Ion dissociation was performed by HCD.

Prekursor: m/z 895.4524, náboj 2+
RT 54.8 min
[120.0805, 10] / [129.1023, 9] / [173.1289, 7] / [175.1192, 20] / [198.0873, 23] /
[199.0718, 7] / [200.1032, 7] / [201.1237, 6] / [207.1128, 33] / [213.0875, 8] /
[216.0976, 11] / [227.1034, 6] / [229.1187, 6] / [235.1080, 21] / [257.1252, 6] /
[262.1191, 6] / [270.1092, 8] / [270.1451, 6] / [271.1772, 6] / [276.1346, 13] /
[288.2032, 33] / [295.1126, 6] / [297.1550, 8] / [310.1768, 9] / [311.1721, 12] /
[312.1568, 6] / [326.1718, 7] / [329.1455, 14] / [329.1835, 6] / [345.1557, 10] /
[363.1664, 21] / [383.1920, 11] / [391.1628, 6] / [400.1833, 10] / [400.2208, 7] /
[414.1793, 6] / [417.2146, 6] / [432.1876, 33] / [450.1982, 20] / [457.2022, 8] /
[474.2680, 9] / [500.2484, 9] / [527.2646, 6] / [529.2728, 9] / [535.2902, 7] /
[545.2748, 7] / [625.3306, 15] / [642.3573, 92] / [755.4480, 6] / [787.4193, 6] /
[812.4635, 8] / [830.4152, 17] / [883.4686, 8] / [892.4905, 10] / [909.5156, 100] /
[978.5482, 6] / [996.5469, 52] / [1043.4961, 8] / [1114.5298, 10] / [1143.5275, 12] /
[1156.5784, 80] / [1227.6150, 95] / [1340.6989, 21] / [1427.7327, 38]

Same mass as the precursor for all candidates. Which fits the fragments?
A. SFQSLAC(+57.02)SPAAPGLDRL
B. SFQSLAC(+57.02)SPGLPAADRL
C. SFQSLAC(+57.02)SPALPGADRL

Pick B, SFQSLAC(+57.02)SPGLPAADRL. b and y ion matches: 11 for A, 14 for B and 12 for C.

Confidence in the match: 99%
Assignments: y2 = 288.2032, y4 = 474.2680, y6 = 642.3573, y7 = 755.4480, y8 = 812.4635, y9 = 909.5156, y10 = 996.5469, y11 = 1156.5784, y12 = 1227.6150, y13 = 1340.6989, y14 = 1427.7327, b2 = 235.1080, b3 = 363.1664, b4 = 450.1982, y2-NH3 = 271.1772, y6-NH3 = 625.3306, y9-NH3 = 892.4905, b3-H2O = 345.1557, b4-H2O = 432.1876, b5-H2O = 545.2748, a2 = 207.1128, int SL-CO = 173.1289, int QS-H2O = 198.0873, int SL = 201.1237, int QS = 216.0976, int FQ = 276.1346, int QSL-H2O = 311.1721, int QSL = 329.1835, int QSLA = 400.2208, imm. F = 120.0805